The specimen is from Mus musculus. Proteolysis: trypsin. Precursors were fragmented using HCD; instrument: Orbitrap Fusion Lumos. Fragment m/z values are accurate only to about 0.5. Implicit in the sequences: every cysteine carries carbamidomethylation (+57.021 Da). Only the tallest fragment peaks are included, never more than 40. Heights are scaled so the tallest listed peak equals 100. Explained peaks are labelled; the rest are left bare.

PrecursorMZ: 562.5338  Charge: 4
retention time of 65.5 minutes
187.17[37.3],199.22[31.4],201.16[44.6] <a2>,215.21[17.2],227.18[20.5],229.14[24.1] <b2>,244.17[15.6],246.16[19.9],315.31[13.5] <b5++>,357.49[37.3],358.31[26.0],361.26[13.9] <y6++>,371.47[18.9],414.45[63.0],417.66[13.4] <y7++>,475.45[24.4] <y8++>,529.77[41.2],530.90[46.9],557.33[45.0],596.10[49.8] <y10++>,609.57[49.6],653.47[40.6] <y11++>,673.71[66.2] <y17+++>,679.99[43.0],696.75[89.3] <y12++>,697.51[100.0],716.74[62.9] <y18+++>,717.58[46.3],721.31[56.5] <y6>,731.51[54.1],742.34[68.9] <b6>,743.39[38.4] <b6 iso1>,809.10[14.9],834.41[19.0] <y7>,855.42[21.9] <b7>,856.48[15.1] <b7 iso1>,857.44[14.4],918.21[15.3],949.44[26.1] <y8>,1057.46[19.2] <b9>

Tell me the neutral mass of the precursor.
Take the m/z, subtract 1.00728, multiply what remains by 4, and you get 2246.106 Da.

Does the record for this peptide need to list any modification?
No, there is none to report.

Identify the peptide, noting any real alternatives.
VEERDLLSDLQDISDSERK
Match probability: 99%

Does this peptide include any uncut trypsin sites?
The peptide has 2, after R4 and R18.

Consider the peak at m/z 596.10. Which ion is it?
For m/z 596.10, the assignment is y10++: the last 10 residues (LQDISDSERK), charge 2+.

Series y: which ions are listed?
y6, y7, y8, y10, y11, y12, y17 and y18.